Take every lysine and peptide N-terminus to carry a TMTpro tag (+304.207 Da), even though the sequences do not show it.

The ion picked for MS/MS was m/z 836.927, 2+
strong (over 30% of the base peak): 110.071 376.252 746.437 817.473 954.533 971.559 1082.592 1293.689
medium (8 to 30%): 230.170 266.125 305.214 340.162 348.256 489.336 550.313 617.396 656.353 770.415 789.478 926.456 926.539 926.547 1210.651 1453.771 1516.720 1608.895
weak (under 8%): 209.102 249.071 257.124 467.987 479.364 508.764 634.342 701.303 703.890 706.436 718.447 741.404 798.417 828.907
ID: ALQEAHQQTLDD
Conf.: 99%
Alternative assignments: none
Modifications: only the fixed ones | Elemental formula: C64[13C]7H114N18[15N]2O26 | Explained intensity: 76% | Cleavages seen: 11 of 11 | Peptide ends: one end was not made by the enzyme
Labelled peaks: y2 (249.071); b1 (376.252); b2 (489.336); b3 (617.396); b4 (746.437); b5 (817.473); b6 (954.533); b7 (1082.592); b8 (1210.651); b9(2+) (656.353); b11(2+) (770.415); b9-18 (1293.689); b10-18(2+) (703.890); a1 (348.256); a4 (718.447); a5 (789.478); a6 (926.539); int AH (209.102); int QQ (257.124); int HQ (266.125); H immonium (110.071); tag ion (305.214)

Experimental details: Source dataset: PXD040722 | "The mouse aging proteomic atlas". The sample comes from Mus musculus. Enzyme: trypsin. Instrument | Orbitrap Fusion Lumos.